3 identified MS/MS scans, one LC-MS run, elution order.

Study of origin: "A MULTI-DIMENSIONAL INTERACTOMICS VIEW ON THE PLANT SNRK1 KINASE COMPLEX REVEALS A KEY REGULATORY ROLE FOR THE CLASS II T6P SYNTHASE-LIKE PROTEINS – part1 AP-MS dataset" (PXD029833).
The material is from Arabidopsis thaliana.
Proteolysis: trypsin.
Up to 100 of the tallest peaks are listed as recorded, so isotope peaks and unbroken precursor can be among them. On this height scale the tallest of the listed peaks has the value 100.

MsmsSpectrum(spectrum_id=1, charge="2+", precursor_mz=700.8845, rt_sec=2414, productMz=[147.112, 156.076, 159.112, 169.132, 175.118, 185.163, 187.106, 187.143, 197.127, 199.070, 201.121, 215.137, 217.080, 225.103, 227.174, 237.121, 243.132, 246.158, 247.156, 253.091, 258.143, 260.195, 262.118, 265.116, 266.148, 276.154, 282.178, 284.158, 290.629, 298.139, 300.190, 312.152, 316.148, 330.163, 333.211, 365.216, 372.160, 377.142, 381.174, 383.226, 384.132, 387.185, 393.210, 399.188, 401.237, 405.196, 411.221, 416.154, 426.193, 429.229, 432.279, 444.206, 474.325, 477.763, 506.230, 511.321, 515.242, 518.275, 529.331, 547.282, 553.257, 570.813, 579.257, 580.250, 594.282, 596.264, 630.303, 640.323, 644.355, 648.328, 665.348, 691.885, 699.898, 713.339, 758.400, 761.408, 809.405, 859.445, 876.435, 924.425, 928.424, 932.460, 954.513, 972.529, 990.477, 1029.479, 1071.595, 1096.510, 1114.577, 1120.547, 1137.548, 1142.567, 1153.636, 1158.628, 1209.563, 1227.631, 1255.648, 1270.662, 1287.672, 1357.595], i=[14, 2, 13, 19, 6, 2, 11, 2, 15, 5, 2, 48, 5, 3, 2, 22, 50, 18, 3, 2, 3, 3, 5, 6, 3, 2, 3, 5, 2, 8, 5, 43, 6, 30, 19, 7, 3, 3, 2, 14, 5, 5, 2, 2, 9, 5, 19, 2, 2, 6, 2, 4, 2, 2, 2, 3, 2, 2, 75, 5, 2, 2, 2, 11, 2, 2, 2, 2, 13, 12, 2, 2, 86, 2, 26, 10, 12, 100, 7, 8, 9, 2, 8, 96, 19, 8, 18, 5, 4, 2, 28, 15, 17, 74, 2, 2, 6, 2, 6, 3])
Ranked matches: {"LESVLTNDPVSVK": 0.99}
Theoretical neutral mass: 1399.7559 Da | Intensity explained: 65%
Fragment assignments:
147.112,y1
159.112,internal SV-CO
169.132,internal PV-CO
187.106,internal SV
197.127,internal PV
199.070,internal ES-H2O
215.137,a2
217.080,internal ES
243.132,b2
266.148,internal PVS-H2O
282.178,internal SVL-H2O
284.158,internal PVS
298.139,internal ESV-H2O
300.190,internal SVL
312.152,b3-H2O
316.148,internal ESV
330.163,b3
333.211,y3
383.226,internal PVSV
401.237,a4
411.221,b4-H2O
426.193,internal NDPV
429.229,b4
432.279,y4
444.206,internal LTND
477.763,y9-H2O^2
511.321,y5-H2O
529.331,y5
570.813,y11-H2O^2
644.355,y6
758.400,y7
859.445,y8
954.513,y9-H2O
972.529,y9
1071.595,y10
1158.628,y11
1287.672,y12

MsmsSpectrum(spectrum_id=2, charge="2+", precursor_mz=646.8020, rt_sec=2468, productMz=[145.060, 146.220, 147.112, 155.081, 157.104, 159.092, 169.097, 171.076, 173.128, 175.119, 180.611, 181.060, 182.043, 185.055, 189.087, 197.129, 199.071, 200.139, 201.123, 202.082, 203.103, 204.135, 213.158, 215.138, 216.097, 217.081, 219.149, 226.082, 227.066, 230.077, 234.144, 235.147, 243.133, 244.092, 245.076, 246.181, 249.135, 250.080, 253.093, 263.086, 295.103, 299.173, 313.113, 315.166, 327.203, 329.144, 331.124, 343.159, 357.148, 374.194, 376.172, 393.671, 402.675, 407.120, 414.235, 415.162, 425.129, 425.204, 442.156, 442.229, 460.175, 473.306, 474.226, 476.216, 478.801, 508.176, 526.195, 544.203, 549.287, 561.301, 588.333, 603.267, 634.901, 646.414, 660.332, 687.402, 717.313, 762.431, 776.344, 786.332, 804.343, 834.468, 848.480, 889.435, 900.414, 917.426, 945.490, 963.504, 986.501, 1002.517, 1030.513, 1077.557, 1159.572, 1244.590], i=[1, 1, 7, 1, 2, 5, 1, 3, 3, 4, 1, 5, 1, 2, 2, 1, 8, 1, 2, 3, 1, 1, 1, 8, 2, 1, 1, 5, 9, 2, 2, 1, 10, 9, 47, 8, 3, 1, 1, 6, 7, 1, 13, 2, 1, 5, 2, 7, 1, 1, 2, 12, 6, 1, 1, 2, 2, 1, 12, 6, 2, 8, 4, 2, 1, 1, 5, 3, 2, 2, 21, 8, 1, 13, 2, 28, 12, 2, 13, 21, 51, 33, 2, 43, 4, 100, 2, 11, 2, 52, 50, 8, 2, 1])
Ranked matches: {"RWMENSLIED": 0.99}
Theoretical neutral mass: 1291.5867 Da | Intensity explained: 64%
Fragment assignments:
159.092,imm W
173.128,internal SL-CO
201.123,internal SL
202.082,internal NS
215.138,internal IE-CO
216.097,internal EN-CO
226.082,internal EN-H2O
243.133,internal IE
244.092,internal EN
245.076,y2-H2O
263.086,y2
313.113,internal ENS-H2O
315.166,internal NSL
331.124,internal ENS
376.172,y3
393.671,b6-H2O^2
402.675,b6^2
474.226,b3
603.267,b4
717.313,b5
776.344,a6
786.332,b6-H2O
804.343,b6
889.435,a7
900.414,b7-NH3
917.426,b7
1002.517,a8
1030.513,b8
1159.572,b9

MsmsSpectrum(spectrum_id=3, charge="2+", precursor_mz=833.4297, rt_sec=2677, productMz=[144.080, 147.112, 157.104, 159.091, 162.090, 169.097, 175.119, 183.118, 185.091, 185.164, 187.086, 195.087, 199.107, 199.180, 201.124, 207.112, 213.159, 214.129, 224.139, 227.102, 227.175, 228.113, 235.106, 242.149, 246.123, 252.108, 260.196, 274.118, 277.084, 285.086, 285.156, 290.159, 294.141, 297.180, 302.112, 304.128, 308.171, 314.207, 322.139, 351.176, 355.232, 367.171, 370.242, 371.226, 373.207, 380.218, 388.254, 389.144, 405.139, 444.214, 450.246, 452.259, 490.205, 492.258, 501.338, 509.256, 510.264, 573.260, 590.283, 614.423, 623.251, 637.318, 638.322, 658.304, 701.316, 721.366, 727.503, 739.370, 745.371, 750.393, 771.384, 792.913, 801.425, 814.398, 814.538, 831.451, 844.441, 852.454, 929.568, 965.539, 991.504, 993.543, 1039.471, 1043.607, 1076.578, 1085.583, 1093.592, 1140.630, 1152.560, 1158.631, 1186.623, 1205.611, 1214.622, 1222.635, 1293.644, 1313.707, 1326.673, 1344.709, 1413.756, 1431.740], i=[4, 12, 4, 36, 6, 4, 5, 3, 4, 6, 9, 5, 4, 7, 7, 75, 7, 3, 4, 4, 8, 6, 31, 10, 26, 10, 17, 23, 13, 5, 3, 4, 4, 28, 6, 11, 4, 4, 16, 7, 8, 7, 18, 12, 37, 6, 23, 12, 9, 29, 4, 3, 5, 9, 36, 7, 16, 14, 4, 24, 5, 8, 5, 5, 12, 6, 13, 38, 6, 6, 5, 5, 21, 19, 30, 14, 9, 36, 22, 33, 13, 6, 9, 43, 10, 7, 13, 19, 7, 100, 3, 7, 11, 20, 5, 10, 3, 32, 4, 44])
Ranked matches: {"SFSWDNDSLLLQLK": 0.99}
Theoretical neutral mass: 1664.8410 Da | Intensity explained: 53%
Fragment assignments:
147.112,y1
159.091,imm W
199.180,internal LL-CO
201.124,internal SL
207.112,a2
227.175,internal LL
235.106,b2
242.149,internal LQ
246.123,internal SW-CO
260.196,y2
274.118,internal SW
294.141,a3
302.112,internal WD
304.128,b3-H2O
314.207,internal SLL
322.139,b3
355.232,internal LLQ
370.242,y3-H2O
371.226,y3-NH3
388.254,y3
389.144,internal SWD
490.205,b4-H2O
501.338,y4
614.423,y5
623.251,b5
727.503,y6
814.538,y7
929.568,y8
1043.607,y9
1140.630,y10-H2O
1158.631,y10
1344.709,y11
1431.740,y12